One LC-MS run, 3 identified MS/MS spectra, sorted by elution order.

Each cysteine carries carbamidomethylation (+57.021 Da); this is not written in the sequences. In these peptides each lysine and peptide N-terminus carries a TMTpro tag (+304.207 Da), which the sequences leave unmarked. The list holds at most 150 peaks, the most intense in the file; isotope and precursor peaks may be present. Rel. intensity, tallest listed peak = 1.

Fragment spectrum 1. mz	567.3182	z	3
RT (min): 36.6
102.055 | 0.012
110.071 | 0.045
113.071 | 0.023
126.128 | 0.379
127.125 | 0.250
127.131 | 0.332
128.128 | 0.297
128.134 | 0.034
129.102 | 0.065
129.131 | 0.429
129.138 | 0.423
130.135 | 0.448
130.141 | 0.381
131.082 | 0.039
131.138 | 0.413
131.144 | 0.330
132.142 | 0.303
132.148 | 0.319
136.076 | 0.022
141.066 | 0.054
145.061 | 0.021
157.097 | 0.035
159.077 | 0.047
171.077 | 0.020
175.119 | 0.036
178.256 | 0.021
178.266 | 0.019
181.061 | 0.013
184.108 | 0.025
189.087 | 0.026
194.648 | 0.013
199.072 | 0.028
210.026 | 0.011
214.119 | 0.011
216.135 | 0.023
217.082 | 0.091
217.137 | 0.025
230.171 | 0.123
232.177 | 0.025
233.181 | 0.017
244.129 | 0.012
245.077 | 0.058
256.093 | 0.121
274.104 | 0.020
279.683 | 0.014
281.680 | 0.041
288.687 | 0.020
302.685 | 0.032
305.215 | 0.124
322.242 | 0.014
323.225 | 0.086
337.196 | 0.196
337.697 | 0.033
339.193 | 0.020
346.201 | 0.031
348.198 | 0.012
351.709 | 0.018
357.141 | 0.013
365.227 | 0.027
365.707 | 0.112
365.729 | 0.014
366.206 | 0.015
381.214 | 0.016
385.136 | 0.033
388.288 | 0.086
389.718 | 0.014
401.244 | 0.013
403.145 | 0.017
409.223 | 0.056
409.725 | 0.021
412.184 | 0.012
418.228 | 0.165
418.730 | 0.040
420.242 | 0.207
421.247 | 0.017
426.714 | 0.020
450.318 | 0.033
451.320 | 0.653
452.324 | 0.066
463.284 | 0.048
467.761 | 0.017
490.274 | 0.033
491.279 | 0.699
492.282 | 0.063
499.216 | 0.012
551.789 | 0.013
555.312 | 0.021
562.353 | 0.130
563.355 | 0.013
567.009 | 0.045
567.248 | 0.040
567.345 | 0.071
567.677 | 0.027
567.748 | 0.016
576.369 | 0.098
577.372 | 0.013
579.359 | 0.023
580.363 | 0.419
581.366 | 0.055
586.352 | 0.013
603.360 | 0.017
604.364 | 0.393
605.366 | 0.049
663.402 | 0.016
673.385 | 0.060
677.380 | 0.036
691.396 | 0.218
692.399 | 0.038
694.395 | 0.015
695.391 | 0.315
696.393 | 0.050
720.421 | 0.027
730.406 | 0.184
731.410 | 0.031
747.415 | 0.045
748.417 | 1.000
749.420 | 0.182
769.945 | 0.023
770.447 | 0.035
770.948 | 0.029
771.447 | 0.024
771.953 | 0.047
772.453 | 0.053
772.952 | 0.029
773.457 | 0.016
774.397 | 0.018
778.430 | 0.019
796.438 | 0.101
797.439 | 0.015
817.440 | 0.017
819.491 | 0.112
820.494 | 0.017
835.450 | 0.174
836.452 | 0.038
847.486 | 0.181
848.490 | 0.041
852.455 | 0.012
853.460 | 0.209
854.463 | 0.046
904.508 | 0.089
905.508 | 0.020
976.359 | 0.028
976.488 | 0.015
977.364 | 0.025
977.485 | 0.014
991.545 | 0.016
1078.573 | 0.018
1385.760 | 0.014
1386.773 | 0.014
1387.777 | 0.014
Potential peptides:
- DAISGVGTDEK (confidence 99%)
Precursor mass error: +2.5 ppm
Fragment ions:
  451.320 y1
  580.363 y2
  695.391 y3
  348.198 y3++
  796.438 y4
  853.460 y5
  420.242 b1
  491.279 b2
  604.364 b3
  691.396 b4
  748.417 b5
  847.486 b6
  904.508 b7
  562.353 y2-H2O
  281.680 y2-H2O++
  677.380 y3-H2O
  339.193 y3-H2O++
  778.430 y4-H2O
  389.718 y4-H2O++
  835.450 y5-H2O
  418.228 y5-H2O++
  467.761 y6-H2O++
  991.545 y7-H2O
  1078.573 y8-H2O
  586.352 b3-H2O
  673.385 b4-H2O
  730.406 b5-H2O
  463.284 a2
  576.369 a3
  663.402 a4
  720.421 a5
  819.491 a6
  129.102 int GV-CO
  131.082 int GT-CO
  141.066 int GT-H2O
  145.061 int SG
  157.097 int GV
  159.077 int GT
  189.087 int TD-CO
  199.072 int TD-H2O
  214.119 int GVG
  217.082 int TD
  244.129 int SGV
  245.077 int DE
  256.093 int GTD-H2O
  274.104 int GTD
  403.145 int GTDE
  102.055 imm E
  305.215 intact tag
  126.128 reporter ion
  127.125 reporter ion
  127.131 reporter ion
  128.128 reporter ion
  128.134 reporter ion
  129.131 reporter ion
  129.138 reporter ion
  130.135 reporter ion
  130.141 reporter ion
  131.138 reporter ion
  131.144 reporter ion
  132.142 reporter ion
  132.148 reporter ion
  418.730 y5-H2O++ M+1
  421.247 b1 M+1
  452.324 y1 M+1
  492.282 b2 M+1
  563.355 y2-H2O M+1
  577.372 a3 M+1
  581.366 y2 M+1
  605.366 b3 M+1
  692.399 b4 M+1
  696.393 y3 M+1
  731.410 b5-H2O M+1
  749.420 b5 M+1
  797.439 y4 M+1
  820.494 a6 M+1
  836.452 y5-H2O M+1
  848.490 b6 M+1
  854.463 y5 M+1
  905.508 b7 M+1

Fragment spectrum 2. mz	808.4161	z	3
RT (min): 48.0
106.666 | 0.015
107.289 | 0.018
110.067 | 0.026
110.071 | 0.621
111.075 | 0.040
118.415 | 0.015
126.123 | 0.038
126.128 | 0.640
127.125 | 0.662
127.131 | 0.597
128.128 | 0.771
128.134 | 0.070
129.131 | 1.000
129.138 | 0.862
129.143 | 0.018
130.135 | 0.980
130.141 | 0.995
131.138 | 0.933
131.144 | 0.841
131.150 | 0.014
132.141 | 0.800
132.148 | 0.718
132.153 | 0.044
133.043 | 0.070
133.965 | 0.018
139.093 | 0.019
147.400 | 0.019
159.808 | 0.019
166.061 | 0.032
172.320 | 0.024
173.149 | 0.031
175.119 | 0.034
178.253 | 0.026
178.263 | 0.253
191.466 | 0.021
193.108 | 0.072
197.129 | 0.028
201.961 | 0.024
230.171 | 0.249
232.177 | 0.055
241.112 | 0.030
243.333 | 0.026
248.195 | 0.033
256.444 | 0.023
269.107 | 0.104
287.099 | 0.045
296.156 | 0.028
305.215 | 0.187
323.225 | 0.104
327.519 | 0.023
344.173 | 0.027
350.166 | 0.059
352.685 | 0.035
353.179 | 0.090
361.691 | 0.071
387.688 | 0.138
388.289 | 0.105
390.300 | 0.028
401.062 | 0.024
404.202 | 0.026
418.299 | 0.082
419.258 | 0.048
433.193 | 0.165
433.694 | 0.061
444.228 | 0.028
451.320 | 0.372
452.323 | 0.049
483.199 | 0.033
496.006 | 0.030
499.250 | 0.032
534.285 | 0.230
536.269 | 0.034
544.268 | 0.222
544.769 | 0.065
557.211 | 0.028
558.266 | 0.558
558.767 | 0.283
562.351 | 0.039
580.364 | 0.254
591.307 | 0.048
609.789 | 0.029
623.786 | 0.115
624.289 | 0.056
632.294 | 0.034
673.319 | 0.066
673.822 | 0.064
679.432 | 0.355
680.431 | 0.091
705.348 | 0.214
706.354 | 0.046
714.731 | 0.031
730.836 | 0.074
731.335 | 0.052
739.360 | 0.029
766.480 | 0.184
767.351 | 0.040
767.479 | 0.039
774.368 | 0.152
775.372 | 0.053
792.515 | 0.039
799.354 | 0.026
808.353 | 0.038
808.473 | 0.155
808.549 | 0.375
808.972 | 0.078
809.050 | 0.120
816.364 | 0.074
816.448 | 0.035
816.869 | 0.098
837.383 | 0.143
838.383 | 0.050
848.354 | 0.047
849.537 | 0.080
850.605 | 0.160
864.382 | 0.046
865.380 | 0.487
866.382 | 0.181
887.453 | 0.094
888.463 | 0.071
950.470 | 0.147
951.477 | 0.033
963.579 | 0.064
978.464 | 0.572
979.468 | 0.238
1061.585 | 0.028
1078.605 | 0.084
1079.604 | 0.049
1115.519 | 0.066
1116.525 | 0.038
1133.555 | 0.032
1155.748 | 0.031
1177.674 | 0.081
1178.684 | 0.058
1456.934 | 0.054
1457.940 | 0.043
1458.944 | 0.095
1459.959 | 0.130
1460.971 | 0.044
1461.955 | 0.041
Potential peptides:
- NDGNCIHMVDNGIVEK (confidence 99%)
Precursor mass error: +1.4 ppm
Fragment ions:
  451.320 y1
  580.364 y2
  679.432 y3
  792.515 y4
  849.537 y5
  963.579 y6
  1078.605 y7
  1177.674 y8
  419.258 b1
  534.285 b2
  591.307 b3
  705.348 b4
  865.380 b5
  978.464 b6
  1115.519 b7
  558.266 b7++
  623.786 b8++
  673.319 b9++
  730.836 b10++
  816.364 b12++
  562.351 y2-H2O
  1061.585 y7-NH3
  848.354 b5-NH3
  837.383 a5
  950.470 a6
  241.112 int HM-CO
  269.107 int HM
  287.099 int DGN
  483.199 int HMVD
  110.071 imm H
  133.043 imm C(cam)
  305.215 intact tag
  126.123 reporter ion
  126.128 reporter ion
  127.125 reporter ion
  127.131 reporter ion
  128.128 reporter ion
  128.134 reporter ion
  129.131 reporter ion
  129.138 reporter ion
  129.143 reporter ion
  130.135 reporter ion
  130.141 reporter ion
  131.138 reporter ion
  131.144 reporter ion
  131.150 reporter ion
  132.141 reporter ion
  132.148 reporter ion
  132.153 reporter ion
  111.075 imm H M+1
  452.323 y1 M+1
  558.767 b7++ M+1
  624.289 b8++ M+1
  673.822 b9++ M+1
  680.431 y3 M+1
  706.354 b4 M+1
  731.335 b10++ M+1
  816.869 b12++ M+1
  838.383 a5 M+1
  866.382 b5 M+1
  951.477 a6 M+1
  979.468 b6 M+1
  1079.604 y7 M+1
  1116.525 b7 M+1
  1178.684 y8 M+1

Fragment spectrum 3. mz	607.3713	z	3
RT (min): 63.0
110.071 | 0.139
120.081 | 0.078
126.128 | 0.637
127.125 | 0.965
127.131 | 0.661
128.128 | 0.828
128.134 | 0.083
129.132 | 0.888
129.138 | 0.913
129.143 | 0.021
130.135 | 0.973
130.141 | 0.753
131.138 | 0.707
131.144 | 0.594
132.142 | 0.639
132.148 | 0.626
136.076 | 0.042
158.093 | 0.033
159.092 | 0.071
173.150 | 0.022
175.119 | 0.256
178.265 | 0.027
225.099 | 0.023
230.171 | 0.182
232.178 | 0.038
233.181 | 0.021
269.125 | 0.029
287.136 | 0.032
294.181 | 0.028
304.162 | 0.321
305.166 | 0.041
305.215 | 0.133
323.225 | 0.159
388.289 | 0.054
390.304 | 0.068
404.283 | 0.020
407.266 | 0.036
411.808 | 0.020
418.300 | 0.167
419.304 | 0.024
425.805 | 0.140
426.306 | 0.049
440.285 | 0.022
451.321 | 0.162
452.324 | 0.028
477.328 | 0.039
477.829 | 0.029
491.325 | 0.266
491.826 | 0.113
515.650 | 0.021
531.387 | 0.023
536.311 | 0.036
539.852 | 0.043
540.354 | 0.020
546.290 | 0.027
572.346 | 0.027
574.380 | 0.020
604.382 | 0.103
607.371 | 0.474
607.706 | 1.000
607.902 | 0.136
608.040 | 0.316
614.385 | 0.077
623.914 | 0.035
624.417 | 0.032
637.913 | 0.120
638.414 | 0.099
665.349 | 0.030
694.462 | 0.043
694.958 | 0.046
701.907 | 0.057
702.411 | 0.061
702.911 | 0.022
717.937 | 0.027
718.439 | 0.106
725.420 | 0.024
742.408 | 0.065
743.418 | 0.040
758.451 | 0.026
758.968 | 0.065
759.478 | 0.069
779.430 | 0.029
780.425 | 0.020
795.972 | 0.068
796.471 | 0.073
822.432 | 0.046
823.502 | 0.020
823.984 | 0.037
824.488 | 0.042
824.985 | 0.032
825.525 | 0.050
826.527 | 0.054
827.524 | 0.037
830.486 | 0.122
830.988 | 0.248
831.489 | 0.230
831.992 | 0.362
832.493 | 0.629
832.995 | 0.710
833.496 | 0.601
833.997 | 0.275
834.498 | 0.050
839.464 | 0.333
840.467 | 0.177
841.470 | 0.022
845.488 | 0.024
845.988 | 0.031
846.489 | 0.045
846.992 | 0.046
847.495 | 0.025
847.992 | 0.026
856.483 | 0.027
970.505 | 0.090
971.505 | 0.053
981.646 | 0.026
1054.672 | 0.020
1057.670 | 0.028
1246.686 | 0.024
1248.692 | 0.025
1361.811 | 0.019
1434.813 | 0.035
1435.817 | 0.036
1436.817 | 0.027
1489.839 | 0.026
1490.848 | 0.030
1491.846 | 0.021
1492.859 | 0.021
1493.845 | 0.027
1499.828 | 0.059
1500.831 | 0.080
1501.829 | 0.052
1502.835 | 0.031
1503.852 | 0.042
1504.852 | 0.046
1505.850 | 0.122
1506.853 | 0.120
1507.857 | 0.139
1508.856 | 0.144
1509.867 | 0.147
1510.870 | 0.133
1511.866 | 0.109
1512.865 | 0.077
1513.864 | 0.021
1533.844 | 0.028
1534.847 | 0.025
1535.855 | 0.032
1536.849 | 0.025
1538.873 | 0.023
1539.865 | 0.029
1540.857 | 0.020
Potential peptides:
- LKMPPVLEER (confidence 99%)
Precursor mass error: +1.9 ppm | Organism: Mus musculus
Fragment ions:
  175.119 y1
  304.162 y2
  546.290 y4
  742.408 y6
  839.464 y7
  970.505 y8
  701.907 y9++
  418.300 b1
  425.805 b2++
  981.646 b3
  491.325 b3++
  539.852 b4++
  637.913 b6++
  694.462 b7++
  823.502 b9++
  158.093 y1-NH3
  287.136 y2-NH3
  822.432 y7-NH3
  390.304 a1
  607.371 precursor+++
  294.181 int PPV
  407.266 int PPVL
  536.311 int PPVLE
  665.349 int PPVLEE
  305.215 intact tag
  126.128 reporter ion
  127.125 reporter ion
  127.131 reporter ion
  128.128 reporter ion
  128.134 reporter ion
  129.132 reporter ion
  129.138 reporter ion
  129.143 reporter ion
  130.135 reporter ion
  130.141 reporter ion
  131.138 reporter ion
  131.144 reporter ion
  132.142 reporter ion
  132.148 reporter ion
  305.166 y2 M+1
  419.304 b1 M+1
  426.306 b2++ M+1
  491.826 b3++ M+1
  540.354 b4++ M+1
  607.706 precursor+++ M+1
  608.040 precursor+++ M+2
  638.414 b6++ M+1
  694.958 b7++ M+1
  702.411 y9++ M+1
  702.911 y9++ M+2
  743.418 y6 M+1
  840.467 y7 M+1
  841.470 y7 M+2
  971.505 y8 M+1

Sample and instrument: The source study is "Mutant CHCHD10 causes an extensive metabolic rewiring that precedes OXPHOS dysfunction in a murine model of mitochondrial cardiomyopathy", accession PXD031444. Source organism: Mus musculus. Experimental condition: material: heart. Protease used: trypsin. Acquisition details: instrument Orbitrap Fusion Lumos, fragmentation HCD.